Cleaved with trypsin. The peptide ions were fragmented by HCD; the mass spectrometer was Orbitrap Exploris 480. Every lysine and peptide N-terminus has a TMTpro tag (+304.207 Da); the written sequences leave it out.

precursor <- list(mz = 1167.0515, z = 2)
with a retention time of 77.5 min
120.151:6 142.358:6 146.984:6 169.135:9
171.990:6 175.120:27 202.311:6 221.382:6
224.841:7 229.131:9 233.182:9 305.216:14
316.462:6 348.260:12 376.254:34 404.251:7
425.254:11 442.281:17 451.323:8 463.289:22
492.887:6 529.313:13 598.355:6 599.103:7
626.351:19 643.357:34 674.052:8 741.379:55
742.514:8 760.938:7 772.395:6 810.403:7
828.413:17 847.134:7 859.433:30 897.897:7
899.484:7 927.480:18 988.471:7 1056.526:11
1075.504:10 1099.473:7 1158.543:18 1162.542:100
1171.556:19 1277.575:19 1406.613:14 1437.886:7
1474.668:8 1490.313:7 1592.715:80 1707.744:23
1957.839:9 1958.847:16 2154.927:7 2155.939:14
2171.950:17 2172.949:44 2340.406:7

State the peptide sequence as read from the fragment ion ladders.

Precursor m/z = 1167.0515, charge = 2+, neutral mass = 2332.088 Da.

Start at 19.018 (water plus a proton) and follow the y series from the C-terminus:
y1 175.120: +156.102 = R
y? 442.281: +267.161 = residues left unassigned
y? 529.313: +87.032 = S
y? 643.357: +114.044 = N
y? 772.395: +129.038 = E
y? 859.433: +87.038 = S
y? 988.471: +129.038 = E
y? 1075.504: +87.033 = S
y? 1162.542: +87.038 = S
y? 1277.575: +115.033 = D
y? 1406.613: +129.038 = E
y? 1592.715: +186.102 = a gap, perhaps S + V
y? 1707.744: +115.029 = D
y? 1957.839: +250.095 = a gap, perhaps C + F, or S + Y
Going from the last y ion to the whole peptide (MH+): 375.26 = A with the terminal +304.21

b-ion ladder, read starting at the N-terminus, from a single proton (1.007):
b1 376.254: +375.247 = A with the terminal +304.21
b2 463.289: +87.035 = S
b3 626.351: +163.062 = Y
b4 741.379: +115.028 = D
b5 828.413: +87.034 = S
b6 927.480: +99.067 = V
b7 1056.526: +129.046 = E
b8 1171.556: +115.030 = D
b? 1474.668: +303.112 = residues left unassigned

These singly charged ions give only part of the sequence: ASYDSVEDSSESENS<gap 267.161>R.

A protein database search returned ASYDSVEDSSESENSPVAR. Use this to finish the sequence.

267.161: PVA, 267.158 by calculation
Its calculated mass is 2332.063 Da, and the precursor gives 2332.088.

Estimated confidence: 99%
Peak annotations: 1162.542 = y11, 1592.715 = y15, 741.379 = b4, 376.254 = b1, 643.357 = y6, 859.433 = y8, 175.120 = y1, 1707.744 = y16, 463.289 = b2, 1171.556 = b8, 626.351 = b3, 1277.575 = y12, 1158.543 = precursor-17^2+, 927.480 = b6, 442.281 = y4, 828.413 = b5, 1958.847 = y18 13C, 1406.613 = y13, 305.216 = whole tag, 529.313 = y5, 348.260 = a1, 1056.526 = b7, 425.254 = y4-17, 1075.504 = y10, 1957.839 = y18, 229.131 = y2-17, 1474.668 = b11, 899.484 = a6, 810.403 = b5-18, 988.471 = y9, 598.355 = a3, 772.395 = y7